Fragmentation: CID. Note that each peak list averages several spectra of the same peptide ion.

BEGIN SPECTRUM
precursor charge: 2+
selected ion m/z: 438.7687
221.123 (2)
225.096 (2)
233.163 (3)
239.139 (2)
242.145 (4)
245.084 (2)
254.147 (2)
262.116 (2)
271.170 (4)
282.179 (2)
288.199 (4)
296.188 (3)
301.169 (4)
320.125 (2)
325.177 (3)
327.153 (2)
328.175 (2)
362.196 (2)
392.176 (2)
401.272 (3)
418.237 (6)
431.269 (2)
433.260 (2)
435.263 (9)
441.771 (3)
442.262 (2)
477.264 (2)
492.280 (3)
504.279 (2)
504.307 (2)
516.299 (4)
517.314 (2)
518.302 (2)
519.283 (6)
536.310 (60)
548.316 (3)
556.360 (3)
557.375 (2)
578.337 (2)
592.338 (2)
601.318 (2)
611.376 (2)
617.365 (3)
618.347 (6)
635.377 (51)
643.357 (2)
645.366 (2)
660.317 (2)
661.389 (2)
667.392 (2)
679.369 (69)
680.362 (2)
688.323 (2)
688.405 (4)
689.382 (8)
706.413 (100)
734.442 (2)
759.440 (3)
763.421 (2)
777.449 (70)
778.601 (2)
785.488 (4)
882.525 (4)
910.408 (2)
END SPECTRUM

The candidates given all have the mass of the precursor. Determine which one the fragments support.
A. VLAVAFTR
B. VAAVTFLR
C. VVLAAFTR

B, sequence VAAVTFLR.

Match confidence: very high
Labelled peaks: 242.145 [b3], 271.170 [y2-NH3], 288.199 [y2], 362.196 [int(TFL)], 418.237 [y3-NH3], 435.263 [y3], 442.262 [b5], 518.302 [y4-H2O], 519.283 [y4-NH3], 536.310 [y4], 617.365 [y5-H2O], 618.347 [y5-NH3], 635.377 [y5], 688.405 [y6-H2O], 689.382 [y6-NH3], 706.413 [y6], 759.440 [y7-H2O], 777.449 [y7]